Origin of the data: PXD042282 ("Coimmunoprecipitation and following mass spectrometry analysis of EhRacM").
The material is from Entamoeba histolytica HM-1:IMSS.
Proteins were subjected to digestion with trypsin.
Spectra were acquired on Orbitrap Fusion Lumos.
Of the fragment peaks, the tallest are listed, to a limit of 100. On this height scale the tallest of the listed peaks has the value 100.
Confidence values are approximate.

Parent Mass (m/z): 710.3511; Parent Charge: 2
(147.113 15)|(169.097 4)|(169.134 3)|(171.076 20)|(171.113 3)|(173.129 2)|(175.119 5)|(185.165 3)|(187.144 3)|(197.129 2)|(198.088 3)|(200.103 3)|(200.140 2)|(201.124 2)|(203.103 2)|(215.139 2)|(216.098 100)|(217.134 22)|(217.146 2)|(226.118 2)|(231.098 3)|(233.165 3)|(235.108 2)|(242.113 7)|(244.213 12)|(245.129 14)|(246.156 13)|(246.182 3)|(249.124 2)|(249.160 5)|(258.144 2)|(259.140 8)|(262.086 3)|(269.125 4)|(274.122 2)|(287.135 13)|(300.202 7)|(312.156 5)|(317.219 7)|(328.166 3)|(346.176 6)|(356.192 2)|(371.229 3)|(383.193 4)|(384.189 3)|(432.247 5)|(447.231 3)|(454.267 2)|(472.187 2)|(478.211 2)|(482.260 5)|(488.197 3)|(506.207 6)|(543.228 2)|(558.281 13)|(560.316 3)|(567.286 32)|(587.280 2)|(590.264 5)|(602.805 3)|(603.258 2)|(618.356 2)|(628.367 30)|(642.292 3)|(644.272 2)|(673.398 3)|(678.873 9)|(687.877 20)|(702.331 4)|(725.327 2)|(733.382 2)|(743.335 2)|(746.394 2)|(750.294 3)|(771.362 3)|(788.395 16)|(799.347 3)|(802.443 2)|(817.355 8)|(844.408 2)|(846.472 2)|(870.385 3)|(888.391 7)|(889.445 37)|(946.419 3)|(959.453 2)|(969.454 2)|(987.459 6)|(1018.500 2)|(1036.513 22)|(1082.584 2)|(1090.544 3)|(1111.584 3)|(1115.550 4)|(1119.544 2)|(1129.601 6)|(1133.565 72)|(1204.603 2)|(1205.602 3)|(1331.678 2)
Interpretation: SGAAPFTC[+57.0215]PVDAVK
Estimated confidence: secure, 99%
Chemical formula: C62H98N16O20S; Precursor mass error: +0.9 ppm; Cleavages seen: 10 of 13; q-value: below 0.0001; Protein: 4-alpha-glucanotransferase (EHI_148560, C4LT26); Residues: 803-816; Organism: Entamoeba histolytica; Neutral mass: 1418.688 Da; Stretches of unproven order: S1-A3, P9-V10
Peak annotations: {"147.113": "y1", "246.182": "y2", "317.219": "y3", "432.247": "y4", "628.367": "y6", "788.395": "y7", "889.445": "y8", "1036.513": "y9", "1133.565": "y10", "567.286": "y10++", "1204.603": "y11", "602.805": "y11++", "216.098": "b3", "287.135": "b4", "384.189": "b5", "1018.500": "y9-H2O", "1115.550": "y10-H2O", "558.281": "y10-H2O++", "198.088": "b3-H2O", "269.125": "b4-H2O", "259.140": "a4", "356.192": "a5", "169.097": "int AP", "169.134": "int PV-CO", "171.113": "int AV", "197.129": "int PV", "200.103": "int GAA", "217.134": "int PF-CO", "245.129": "int PF", "249.124": "int FT", "262.086": "int TC[+57.0215]", "312.156": "int PVD", "328.166": "int PFT-H2O", "346.176": "int PFT", "383.193": "int PVDA", "472.187": "int C[+57.0215]PVD", "482.260": "int PVDAV", "506.207": "int PFTC[+57.0215]", "603.258": "int PFTC[+57.0215]P", "702.331": "int PFTC[+57.0215]PV"}